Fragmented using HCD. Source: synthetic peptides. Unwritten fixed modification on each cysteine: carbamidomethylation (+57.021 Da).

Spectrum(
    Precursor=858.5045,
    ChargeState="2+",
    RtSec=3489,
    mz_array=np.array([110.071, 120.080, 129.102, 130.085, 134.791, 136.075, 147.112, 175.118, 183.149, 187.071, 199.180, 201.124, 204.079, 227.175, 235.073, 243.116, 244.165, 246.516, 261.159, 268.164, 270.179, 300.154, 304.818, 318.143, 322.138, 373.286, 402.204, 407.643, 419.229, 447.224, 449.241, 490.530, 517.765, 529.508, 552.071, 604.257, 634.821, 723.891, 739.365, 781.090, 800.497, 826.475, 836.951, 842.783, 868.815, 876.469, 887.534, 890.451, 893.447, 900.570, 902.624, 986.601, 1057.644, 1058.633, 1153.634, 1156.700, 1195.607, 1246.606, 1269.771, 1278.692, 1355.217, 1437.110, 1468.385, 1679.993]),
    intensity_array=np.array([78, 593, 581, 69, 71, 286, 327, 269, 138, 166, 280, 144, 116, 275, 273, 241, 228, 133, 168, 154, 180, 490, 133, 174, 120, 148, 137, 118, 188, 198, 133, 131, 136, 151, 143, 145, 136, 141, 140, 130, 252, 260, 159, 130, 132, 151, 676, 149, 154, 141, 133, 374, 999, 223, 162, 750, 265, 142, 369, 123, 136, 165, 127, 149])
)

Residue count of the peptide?
16 residues in total.

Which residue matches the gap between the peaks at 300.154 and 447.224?
The distance between the peaks is 147.070, which fits the residue mass of phenylalanine (F), 147.068.

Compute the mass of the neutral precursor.
That works out to 1714.994 Da: (m/z − 1.00728) × 2.

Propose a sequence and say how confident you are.
GELFLVAVSAIAEKLR [confident]

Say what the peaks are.
120.080 [F immonium], 175.118 [y1], 187.071 [b2], 270.179 [int. VAV], 300.154 [b3], 419.229 [a4], 447.224 [b4], 800.497 [y7], 887.534 [y8], 986.601 [y9], 1057.644 [y10], 1156.700 [y11], 1269.771 [y12]